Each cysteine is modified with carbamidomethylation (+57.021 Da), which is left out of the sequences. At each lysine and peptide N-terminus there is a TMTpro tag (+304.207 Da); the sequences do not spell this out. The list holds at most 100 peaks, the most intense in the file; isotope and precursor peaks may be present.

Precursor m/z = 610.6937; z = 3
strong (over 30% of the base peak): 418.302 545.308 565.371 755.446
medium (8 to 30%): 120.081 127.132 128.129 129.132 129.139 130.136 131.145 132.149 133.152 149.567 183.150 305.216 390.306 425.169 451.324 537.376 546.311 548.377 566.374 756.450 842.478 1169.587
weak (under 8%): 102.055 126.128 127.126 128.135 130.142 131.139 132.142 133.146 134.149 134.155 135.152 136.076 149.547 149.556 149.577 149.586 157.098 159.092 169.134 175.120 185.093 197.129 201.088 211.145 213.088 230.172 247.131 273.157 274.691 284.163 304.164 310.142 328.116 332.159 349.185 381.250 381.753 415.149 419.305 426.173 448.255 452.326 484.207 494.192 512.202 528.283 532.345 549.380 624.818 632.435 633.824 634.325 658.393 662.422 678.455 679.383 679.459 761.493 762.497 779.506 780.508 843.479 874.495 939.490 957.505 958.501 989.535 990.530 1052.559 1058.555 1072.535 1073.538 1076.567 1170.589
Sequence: LFLTM[Oxidation]EINPK (confidence 99%)
Molecular formula: C72[13C]14H142N14[15N]4O22S
Theoretical neutral mass: 1829.0618 Da
Mass error: -1.4 ppm
Matched intensity: 53%
Bonds covered: 7 of 9
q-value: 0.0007
Protein match: Cytoplasmic dynein 1 heavy chain 1 (Dync1h1, Q9JHU4)
Species: Mus musculus
Neutral mass: 1829.059 Da
Ion assignments: 451.324 = y1 | 548.377 = y2 | 274.691 = y2^2 | 662.422 = y3 | 418.302 = b1 | 565.371 = b2 | 678.455 = b3 | 779.506 = b4 | 761.493 = b4-18 | 390.306 = a1 | 537.376 = a2 | 102.055 = imm(E) | 120.081 = imm(F) | 305.216 = tag ion | 126.128 = reporter | 127.126 = reporter | 127.132 = reporter | 128.129 = reporter | 128.135 = reporter | 129.132 = reporter | 129.139 = reporter | 130.136 = reporter | 130.142 = reporter | 131.139 = reporter | 131.145 = reporter | 132.142 = reporter | 132.149 = reporter | 133.146 = reporter | 133.152 = reporter | 134.149 = reporter | 134.155 = reporter | 135.152 = reporter | 419.305 = b1+i | 452.326 = y1+i | 549.380 = y2+i | 566.374 = b2+i | 679.459 = b3+i | 762.497 = b4-18+i | 780.508 = b4+i
Further peaks fit a co-eluting peptide: LFPPDDSPLPVSSR/3 at m/z 611.00, with 175.120 = y1 | 349.185 = y3 | 448.255 = y4 | 545.308 = y5 | 658.393 = y6 | 755.446 = y7 | 842.478 = y8 | 957.505 = y9 | 989.535 = b6 | 1072.535 = y10 | 1076.567 = b7 | 1169.587 = y11

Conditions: The sample was taken from Mus musculus. Enzyme used for proteolysis: trypsin. Measured on Orbitrap Fusion (HCD).